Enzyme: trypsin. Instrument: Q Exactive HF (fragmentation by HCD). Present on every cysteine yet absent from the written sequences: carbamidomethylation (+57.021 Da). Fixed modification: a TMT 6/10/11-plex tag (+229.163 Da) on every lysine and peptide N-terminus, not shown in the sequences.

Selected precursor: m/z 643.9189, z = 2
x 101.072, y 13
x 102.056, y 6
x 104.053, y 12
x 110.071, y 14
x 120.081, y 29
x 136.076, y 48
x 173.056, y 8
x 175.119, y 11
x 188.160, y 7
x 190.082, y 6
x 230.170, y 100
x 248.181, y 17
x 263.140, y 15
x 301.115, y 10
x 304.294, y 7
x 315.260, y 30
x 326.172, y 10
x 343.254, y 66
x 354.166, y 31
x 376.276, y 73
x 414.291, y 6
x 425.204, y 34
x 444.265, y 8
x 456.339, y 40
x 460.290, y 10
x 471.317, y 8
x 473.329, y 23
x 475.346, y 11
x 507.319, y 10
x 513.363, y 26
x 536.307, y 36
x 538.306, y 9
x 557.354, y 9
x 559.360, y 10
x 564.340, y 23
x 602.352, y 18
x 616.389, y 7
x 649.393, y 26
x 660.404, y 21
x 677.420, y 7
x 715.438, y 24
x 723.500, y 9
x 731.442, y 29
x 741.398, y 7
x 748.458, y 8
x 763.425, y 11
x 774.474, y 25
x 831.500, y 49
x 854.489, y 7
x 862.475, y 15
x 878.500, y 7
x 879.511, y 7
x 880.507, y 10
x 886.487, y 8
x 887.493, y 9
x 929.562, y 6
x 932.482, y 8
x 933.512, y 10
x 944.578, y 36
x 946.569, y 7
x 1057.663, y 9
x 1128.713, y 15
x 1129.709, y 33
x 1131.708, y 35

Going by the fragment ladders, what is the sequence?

Precursor m/z = 643.9189, charge = 2+, neutral mass = 1285.823 Da.

We read the y series from the C-terminus, starting from water plus a proton (19.018):
y1 376.276: +357.258 = K(+229.16)
y2 507.319: +131.043 = M
y3 564.340: +57.021 = G
y4 677.420: +113.080 = L/I
y5 774.474: +97.054 = P
y6 831.500: +57.026 = G
y7 944.578: +113.078 = L/I
End of the y ladder to MH+: 342.25 = L/I with the terminal +229.16

b ions in order from the N-terminus, measured from a proton (1.007):
b1 343.254: +342.247 = L/I with the terminal +229.16
b2 456.339: +113.085 = L/I
b3 513.363: +57.024 = G
b5 723.500: +210.137 = a gap that could be L/I + P
Delta (MH+ - H2O - last b): 545.32 = a gap, left open

Assigned peptide LLGPLGMK, theoretical mass 1285.820 Da. Caveat: nothing in these steps tells L from I.

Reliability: almost certain, 99%
Interpreted peaks: 104.053 = immonium M; 230.170 = whole tag; 315.260 = a1+; 343.254 = b1+; 376.276 = y1+; 456.339 = b2+; 507.319 = y2+; 513.363 = b3+; 564.340 = y3+; 660.404 = y4-NH3+; 677.420 = y4+; 723.500 = b5+; 774.474 = y5+; 831.500 = y6+; 944.578 = y7+
Probably co-isolated: ALMGLYNGQVLCK (3+), giving 414.291 = b2+; 536.307 = y2+; 602.352 = b4+; 649.393 = y3+; 715.438 = b5+; 748.458 = y4+; 878.500 = b6+